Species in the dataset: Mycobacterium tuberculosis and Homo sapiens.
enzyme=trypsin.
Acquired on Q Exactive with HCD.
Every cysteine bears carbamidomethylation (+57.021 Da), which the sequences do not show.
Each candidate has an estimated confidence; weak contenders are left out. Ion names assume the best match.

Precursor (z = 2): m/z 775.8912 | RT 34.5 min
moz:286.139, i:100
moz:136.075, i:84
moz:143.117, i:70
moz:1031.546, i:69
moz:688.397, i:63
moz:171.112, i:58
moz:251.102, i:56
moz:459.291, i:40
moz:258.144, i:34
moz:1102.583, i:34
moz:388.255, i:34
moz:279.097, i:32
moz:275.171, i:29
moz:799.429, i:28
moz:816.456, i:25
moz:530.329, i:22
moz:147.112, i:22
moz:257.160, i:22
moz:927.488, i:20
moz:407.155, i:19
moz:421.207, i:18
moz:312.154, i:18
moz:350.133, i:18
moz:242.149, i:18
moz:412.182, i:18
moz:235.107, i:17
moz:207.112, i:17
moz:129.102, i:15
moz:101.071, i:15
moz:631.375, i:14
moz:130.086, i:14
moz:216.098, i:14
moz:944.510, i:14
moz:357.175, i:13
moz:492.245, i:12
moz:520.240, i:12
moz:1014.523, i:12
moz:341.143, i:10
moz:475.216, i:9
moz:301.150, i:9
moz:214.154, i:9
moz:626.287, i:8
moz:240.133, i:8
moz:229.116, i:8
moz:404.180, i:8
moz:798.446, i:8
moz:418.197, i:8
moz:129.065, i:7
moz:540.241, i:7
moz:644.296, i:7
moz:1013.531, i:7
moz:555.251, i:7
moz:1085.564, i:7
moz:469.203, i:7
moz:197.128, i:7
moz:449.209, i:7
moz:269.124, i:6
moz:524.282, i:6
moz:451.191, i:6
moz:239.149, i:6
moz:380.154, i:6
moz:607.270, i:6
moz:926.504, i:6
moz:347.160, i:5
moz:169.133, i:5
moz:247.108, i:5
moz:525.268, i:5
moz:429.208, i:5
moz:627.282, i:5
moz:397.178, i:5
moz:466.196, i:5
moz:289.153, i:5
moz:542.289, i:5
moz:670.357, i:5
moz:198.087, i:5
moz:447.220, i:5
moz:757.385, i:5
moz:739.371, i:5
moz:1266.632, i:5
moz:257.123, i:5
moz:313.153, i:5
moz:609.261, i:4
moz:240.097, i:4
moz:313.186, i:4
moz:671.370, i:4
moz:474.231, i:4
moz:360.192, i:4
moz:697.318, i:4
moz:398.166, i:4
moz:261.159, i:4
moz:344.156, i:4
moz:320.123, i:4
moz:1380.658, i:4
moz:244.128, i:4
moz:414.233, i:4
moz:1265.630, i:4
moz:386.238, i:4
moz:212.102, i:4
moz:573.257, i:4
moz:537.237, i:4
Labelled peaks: 147.112 = y1 | 275.171 = y2 | 388.255 = y3 | 459.291 = y4 | 530.329 = y5 | 631.375 = y6 | 688.397 = y7 | 816.456 = y8 | 944.510 = y9 | 1031.546 = y10 | 1102.583 = y11 | 171.112 = b2 | 286.139 = b3 | 520.240 = b5 | 607.270 = b6 | 129.102 = y1-H2O | 130.086 = y1-NH3 | 257.160 = y2-H2O | 671.370 = y7-NH3 | 798.446 = y8-H2O | 799.429 = y8-NH3 | 926.504 = y9-H2O | 927.488 = y9-NH3 | 1013.531 = y10-H2O | 1014.523 = y10-NH3 | 1085.564 = y11-NH3 | 143.117 = a2 | 258.144 = a3 | 492.245 = a5 | 198.087 = int. SQ-H2O | 207.112 = int. YA-CO | 214.154 = int. LQ-CO | 216.098 = int. SQ | 229.116 = int. LD | 235.107 = int. YA | 242.149 = int. LQ | 244.128 = int. TAA | 251.102 = int. DY-CO | 257.123 = int. QQ | 279.097 = int. DY | 301.150 = int. GTAA | 313.186 = int. ALQ | 344.156 = int. SQQ | 350.133 = int. DYA | 101.071 = Imm-Q | 136.075 = Imm-Y
Possible sequences:
1. GLDYASQQGTAALQK	99%
Chemical formula: C66H107N19O24; Bond coverage: 13 of 14; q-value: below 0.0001; Taxon: Homo sapiens; Observed mass: 1549.768 Da; Stretches of unproven order: G1-L2